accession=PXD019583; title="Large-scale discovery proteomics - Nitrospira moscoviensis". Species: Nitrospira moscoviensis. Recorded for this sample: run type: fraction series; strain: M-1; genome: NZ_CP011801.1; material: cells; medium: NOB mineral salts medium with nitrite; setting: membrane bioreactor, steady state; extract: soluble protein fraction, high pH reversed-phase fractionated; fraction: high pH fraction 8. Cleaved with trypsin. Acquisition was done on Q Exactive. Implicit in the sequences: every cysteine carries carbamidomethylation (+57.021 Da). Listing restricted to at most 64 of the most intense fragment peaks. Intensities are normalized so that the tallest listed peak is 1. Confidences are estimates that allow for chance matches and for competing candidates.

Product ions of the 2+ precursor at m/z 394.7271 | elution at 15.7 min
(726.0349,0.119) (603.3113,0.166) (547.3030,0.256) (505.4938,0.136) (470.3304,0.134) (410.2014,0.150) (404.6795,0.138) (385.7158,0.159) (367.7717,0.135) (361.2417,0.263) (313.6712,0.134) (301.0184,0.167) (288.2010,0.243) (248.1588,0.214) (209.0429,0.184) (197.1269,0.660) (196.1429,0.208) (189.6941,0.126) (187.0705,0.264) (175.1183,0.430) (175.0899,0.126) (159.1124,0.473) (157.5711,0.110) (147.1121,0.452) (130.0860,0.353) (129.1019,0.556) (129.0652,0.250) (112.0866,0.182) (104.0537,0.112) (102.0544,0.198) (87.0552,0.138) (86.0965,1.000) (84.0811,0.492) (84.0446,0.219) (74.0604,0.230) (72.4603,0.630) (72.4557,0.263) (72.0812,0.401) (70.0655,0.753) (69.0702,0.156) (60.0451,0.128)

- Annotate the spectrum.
  y1 +K = 147.11 | y2 +T = 248.16 | y3 +L = 361.24 | y5 +GE = 547.30 | y1-H2O = 129.10 | y1-NH3 = 130.09 | b4-H2O = 410.20 | T immonium = 74.06 | E-H2O immonium = 84.04 | K-NH3 immonium = 84.08 | L/I immonium = 86.10 | E immonium = 102.05

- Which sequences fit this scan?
  QIGELTK, probability 98%

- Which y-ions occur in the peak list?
  y1, y2, y3 and y5.

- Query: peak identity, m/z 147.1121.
  Identity of m/z 147.1121: y1 - the last residue (K), charge 1+.